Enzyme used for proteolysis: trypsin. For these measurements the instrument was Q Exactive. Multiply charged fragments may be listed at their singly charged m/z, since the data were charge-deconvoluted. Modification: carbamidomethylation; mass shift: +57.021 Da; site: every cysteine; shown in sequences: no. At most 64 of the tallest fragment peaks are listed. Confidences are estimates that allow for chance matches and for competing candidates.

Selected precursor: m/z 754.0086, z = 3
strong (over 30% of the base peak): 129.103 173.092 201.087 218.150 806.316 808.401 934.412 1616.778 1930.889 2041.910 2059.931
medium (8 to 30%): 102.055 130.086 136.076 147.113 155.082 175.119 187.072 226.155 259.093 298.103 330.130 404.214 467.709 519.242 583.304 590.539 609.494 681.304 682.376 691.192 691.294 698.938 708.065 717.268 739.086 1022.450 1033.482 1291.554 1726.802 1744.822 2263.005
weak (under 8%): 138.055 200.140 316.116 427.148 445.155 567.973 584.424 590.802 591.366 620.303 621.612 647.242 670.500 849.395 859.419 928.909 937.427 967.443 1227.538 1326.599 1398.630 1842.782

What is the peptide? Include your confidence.
#1 AEEGEEPKVEEVKDGDDADAK: 99%

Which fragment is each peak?
102.06 = Imm-E | 129.10 = y1-H2O | 130.09 = y1-NH3 | 147.11 = y1 | 173.09 = a2 | 187.07 = int. EG | 200.14 = y2-H2O | 201.09 = b2 | 218.15 = y2 | 226.16 = int. PK | 259.09 = int. EE | 298.10 = int. EEG-H2O | 316.12 = int. EEG | 330.13 = b3 | 404.21 = y4 | 445.16 = int. EEGE | 467.71 = y9(2+) | 519.24 = y5 | 682.38 = int. PKVEEV | 691.29 = y7 | 806.32 = y8 | 808.40 = y15(2+) | 928.91 = b17(2+) | 934.41 = y9 | 1033.48 = y10 | 1227.54 = b11 | 1326.60 = b12 | 1726.80 = y16-H2O | 1744.82 = y16 | 1930.89 = y18 | 2041.91 = y19-H2O | 2059.93 = y19

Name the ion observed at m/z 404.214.
That peak, m/z 404.214, is y4: the last 4 residues (ADAK), charge 1+.

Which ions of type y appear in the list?
y1, y2, y4, y5, y7, y8, y9, y10, y15, y16, y18 and y19.

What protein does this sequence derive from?
Heat shock protein 83 (Tb10.26.1080, Q389P1), residues 228 to 248.

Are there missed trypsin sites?
The peptide has 2, after K8 and K13.